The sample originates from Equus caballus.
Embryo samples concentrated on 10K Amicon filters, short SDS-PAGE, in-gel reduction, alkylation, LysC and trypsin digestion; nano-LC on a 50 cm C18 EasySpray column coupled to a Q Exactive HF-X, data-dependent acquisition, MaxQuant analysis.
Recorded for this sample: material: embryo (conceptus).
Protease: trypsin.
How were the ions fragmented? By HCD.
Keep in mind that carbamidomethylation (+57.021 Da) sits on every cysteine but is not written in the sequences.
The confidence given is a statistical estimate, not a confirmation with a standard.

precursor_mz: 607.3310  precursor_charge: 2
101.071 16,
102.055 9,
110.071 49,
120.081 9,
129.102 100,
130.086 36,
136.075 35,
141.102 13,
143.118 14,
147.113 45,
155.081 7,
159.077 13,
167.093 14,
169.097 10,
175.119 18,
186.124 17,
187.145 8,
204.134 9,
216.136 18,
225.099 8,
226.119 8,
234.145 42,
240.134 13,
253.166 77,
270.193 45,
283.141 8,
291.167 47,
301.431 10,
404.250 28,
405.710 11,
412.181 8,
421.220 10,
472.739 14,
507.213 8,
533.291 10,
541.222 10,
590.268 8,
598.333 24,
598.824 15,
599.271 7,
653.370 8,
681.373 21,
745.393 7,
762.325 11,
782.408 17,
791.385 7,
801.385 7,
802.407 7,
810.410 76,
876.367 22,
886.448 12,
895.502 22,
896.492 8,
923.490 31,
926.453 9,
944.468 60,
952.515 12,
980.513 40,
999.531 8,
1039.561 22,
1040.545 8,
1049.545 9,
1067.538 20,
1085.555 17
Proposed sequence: IRPGQEELGSK
Assignment confidence: 0.99
Could also be: none
Modifications: none
Chemical formula: C51H88N16O18
Share of listed intensity explained: 64%
Bonds covered: 6 of 10
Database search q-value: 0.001
Measured neutral mass: 1212.647 Da
Fragment assignments:
y1: 147.11
y2: 234.15
y3: 291.17
y4: 404.25
y5: 533.29
y9: 944.47
y9++: 472.74
b2: 270.19
b6: 681.37
b7: 810.41
b7++: 405.71
b8: 923.49
b9: 980.51
b10: 1067.54
y1-H2O: 129.10
y1-NH3: 130.09
y2-H2O: 216.14
y9-H2O: 926.45
b2-NH3: 253.17
b10-H2O: 1049.55
a6: 653.37
a8: 895.50
parent-NH3++: 598.82
int. PG: 155.08
int. PGQ: 283.14
int. PGQE: 412.18
int. PGQEE: 541.22
immonium Q: 101.07
immonium E: 102.06